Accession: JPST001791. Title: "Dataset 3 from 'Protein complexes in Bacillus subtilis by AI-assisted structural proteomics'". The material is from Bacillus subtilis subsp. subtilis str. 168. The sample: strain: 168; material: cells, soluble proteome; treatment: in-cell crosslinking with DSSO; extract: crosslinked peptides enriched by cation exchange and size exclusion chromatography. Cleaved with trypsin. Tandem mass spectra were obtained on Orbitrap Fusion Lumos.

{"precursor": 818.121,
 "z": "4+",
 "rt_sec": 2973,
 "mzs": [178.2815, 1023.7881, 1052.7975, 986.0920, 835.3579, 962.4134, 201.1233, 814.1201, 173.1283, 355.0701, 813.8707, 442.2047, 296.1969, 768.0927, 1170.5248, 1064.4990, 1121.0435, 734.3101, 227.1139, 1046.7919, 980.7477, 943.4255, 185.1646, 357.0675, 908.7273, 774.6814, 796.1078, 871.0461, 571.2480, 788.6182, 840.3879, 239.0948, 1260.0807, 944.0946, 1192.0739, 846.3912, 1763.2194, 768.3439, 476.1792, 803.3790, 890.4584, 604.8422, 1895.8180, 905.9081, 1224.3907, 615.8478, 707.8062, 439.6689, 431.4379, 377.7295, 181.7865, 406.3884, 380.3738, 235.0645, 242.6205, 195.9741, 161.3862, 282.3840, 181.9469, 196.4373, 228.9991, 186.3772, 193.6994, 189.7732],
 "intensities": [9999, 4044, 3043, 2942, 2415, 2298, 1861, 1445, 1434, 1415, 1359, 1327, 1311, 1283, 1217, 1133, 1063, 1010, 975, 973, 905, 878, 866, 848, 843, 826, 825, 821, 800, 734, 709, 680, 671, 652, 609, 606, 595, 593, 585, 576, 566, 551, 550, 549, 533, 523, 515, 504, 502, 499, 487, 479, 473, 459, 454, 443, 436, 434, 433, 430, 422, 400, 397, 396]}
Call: ISIAYDMHVGDEQEHLHNMTITYEGGTHA
Estimated confidence: probable
Calculated monoisotopic mass: 3268.4554 Da
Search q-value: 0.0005
Precursor neutral mass: 3268.455 Da
Peak assignments: 173.1283 (a2), 201.1233 (b2), 227.1139 (y2), 296.1969 (b3-18), 442.2047 (y5), 571.2480 (y6), 707.8062 (y13-17^2+), 734.3101 (y7), 768.0927 (y27^4+), 768.3439 (y27^4+ iso1), 774.6814 (b20^3+), 813.8707 (parent-17^4+), 814.1201 (parent-17^4+ iso1), 835.3579 (y8), 905.9081 (y16^2+), 943.4255 (b24^3+), 962.4134 (y25^3+), 986.0920 (y26^3+), 1023.7881 (y27^3+), 1052.7975 (y28^3+), 1260.0807 (b22-17^2+)